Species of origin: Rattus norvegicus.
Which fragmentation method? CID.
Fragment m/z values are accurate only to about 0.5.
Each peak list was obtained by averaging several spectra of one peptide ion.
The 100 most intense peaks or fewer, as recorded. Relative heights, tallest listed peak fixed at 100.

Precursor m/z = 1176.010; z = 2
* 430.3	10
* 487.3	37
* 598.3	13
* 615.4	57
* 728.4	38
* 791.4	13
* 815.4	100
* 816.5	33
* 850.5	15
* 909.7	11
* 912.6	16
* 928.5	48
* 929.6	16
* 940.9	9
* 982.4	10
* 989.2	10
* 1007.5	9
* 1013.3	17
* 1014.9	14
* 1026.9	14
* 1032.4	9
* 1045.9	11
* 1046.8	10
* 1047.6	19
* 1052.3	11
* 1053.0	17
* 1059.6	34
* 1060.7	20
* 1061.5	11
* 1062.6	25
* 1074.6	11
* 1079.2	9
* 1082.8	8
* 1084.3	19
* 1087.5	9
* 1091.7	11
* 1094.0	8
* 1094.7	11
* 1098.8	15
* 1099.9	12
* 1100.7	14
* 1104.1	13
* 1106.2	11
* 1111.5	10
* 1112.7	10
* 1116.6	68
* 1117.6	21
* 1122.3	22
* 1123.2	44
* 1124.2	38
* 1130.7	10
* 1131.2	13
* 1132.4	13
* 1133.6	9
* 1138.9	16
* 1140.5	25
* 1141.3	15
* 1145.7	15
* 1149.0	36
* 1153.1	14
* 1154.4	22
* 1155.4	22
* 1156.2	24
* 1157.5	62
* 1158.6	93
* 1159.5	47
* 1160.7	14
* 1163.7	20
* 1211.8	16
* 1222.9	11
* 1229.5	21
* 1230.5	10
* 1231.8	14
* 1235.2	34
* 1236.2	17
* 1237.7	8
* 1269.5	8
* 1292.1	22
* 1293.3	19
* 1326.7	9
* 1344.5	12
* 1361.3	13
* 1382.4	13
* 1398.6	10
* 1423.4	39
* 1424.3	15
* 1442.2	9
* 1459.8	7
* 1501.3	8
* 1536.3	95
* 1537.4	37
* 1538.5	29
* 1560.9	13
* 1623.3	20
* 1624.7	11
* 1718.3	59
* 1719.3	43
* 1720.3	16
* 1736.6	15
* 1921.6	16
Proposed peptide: C(pyrocam)QLMDC(cam)SEDLGMLSIQGPASR
ID confidence: almost certain
Other candidates: nothing close
Share of listed intensity explained: 28%
Bonds covered: 10 of 20
Source protein: Sarcosine dehydrogenase, mitochondrial (Sardh, Q64380)
Residues: 672-692
Order taken from the database: C1-C6, S7-D9, P18-R21
Peak assignments: 430.3 y4 | 487.3 y5 | 598.3 y6-NH3 | 615.4 y6 | 728.4 y7 | 815.4 y8 | 816.5 y8 isotope | 928.5 y9 | 929.6 y9 isotope | 1059.6 y10 | 1060.7 y10 isotope | 1116.6 y11 | 1117.6 y11 isotope | 1122.3 b9 | 1326.7 y13-H2O | 1423.4 b12 | 1424.3 b12 isotope | 1560.9 y15 | 1736.6 b15